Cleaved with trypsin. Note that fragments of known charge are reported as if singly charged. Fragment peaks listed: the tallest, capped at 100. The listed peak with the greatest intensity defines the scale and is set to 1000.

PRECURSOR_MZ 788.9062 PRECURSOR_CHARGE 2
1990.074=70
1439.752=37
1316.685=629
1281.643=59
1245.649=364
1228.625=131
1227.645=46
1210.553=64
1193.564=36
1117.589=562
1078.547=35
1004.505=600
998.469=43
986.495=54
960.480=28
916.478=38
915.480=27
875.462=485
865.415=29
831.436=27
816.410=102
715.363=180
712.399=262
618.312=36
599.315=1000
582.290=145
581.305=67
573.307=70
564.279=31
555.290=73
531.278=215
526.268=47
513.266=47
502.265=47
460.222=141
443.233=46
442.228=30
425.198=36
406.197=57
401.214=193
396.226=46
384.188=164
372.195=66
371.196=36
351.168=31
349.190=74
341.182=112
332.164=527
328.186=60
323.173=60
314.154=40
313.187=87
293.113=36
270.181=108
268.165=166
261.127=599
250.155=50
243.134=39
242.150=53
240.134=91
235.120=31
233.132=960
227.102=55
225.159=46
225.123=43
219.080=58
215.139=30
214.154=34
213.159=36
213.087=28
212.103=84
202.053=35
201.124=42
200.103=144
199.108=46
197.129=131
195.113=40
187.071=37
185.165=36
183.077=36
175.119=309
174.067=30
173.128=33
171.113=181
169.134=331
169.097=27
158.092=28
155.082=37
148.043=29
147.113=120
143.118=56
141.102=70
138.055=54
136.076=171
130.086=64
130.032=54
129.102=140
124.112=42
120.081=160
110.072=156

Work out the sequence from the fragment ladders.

A precursor at m/z 788.9062 with charge 2+ means a neutral mass of 1575.798 Da.

y series, read from the C-terminus, beginning at water plus a proton (19.018):
y1 175.119: +156.101 = R
y3 401.214: +226.095 = possibly E + P
y4 502.265: +101.051 = T
y5 599.315: +97.050 = P
y6 712.399: +113.084 = L/I
y7 875.462: +163.063 = Y
y8 1004.505: +129.043 = E
y9 1117.589: +113.084 = L/I
y10 1245.649: +128.060 = Q
y11 1316.685: +71.036 = A
The whole peptide (MH+) lies 260.12 above the last y ion, matching possibly L/I + M(+15.99), or P + Y

b series from the N-terminal end, starting value H+ (1.007):
b2 261.127: +260.120 = possibly L/I + M(+15.99), or P + Y
b3 332.164: +71.037 = A
b4 460.222: +128.058 = Q
b5 573.307: +113.085 = L/I
b7 865.415: +292.108 = possibly E + Y

Putting the steps together: [260.120]AQLEYLPT[226.095]R. This is not a full sequence. L stands for leucine or isoleucine, which have the same mass.

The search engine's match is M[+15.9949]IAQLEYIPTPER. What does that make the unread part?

Gap 260.120 -> M[+15.9949]I (260.119)
Gap 226.095 -> PE (226.095)
Total: 1575.797 Da calculated, 1575.798 Da from the precursor.

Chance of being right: 99%
Ions assigned:
| m/z | ion |
|---|---|
| 136.08 | imm(Y) |
| 158.09 | y1-NH3 |
| 171.11 | internal PT-CO |
| 175.12 | y1 |
| 197.13 | b2-CH4SO |
| 199.11 | internal PT |
| 200.10 | internal AQ |
| 214.15 | internal QL-CO |
| 215.14 | internal LE-CO |
| 225.12 | internal LE-H2O |
| 227.10 | internal PE |
| 233.13 | a2 |
| 242.15 | internal QL |
| 243.13 | internal LE |
| 261.13 | b2 |
| 268.17 | b3-CH4SO |
| 293.11 | internal EY |
| 313.19 | internal IAQ |
| 314.15 | b3-H2O |
| 332.16 | b3 |
| 371.20 | internal QLE |
| 384.19 | y3-NH3 |
| 396.23 | b4-CH4SO |
| 401.21 | y3 |
| 406.20 | internal LEY |
| 442.23 | internal AQLE |
| 460.22 | b4 |
| 502.27 | y4 |
| 573.31 | b5 |
| 581.31 | y5-H2O |
| 582.29 | y5-NH3 |
| 599.32 | y5 |
| 712.40 | y6 |
| 865.42 | b7 |
| 875.46 | y7 |
| 960.48 | b8-H2O |
| 986.50 | y8-H2O |
| 1004.51 | y8 |
| 1117.59 | y9 |
| 1227.65 | y10-H2O |
| 1228.63 | y10-NH3 |
| 1245.65 | y10 |
| 1316.69 | y11 |